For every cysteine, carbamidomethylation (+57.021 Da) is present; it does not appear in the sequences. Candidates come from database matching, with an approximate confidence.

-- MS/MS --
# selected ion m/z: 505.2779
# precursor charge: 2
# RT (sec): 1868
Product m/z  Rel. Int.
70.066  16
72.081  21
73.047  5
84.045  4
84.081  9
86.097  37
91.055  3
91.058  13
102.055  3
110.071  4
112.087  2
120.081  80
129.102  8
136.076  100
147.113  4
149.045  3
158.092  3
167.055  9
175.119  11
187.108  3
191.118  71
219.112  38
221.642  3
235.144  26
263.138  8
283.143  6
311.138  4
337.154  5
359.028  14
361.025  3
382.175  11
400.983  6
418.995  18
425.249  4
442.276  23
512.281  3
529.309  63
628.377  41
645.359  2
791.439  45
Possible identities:
1. AFYVSPLGR (0.99)
Modifications: none
Molecular formula: C48H72N12O12
Explained intensity: 85%
Bond coverage: 5 of 8
Order not shown by the fragments: A1-F2, P6-G8
Marked peaks: y1 +R 175.12; y4 +PLG 442.28; y4^2 221.64; y5 +S 529.31; y6 +V 628.38; y7 +Y 791.44; b2 +AF 219.11; b3 +Y 382.18; y1-NH3 158.09; y4-NH3 425.25; y5-NH3 512.28; a2 191.12; int VS 187.11; int YV-CO 235.14; int YV 263.14; int FY-CO 283.14; int FY 311.14; imm. P 70.07; imm. V 72.08; imm. L/I 86.10; imm. R-NH3 112.09; imm. F 120.08; imm. Y 136.08

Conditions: Biological source: Roseburia intestinalis L1-82. The digesting enzyme was trypsin. Fragmentation: HCD; instrument: Q Exactive.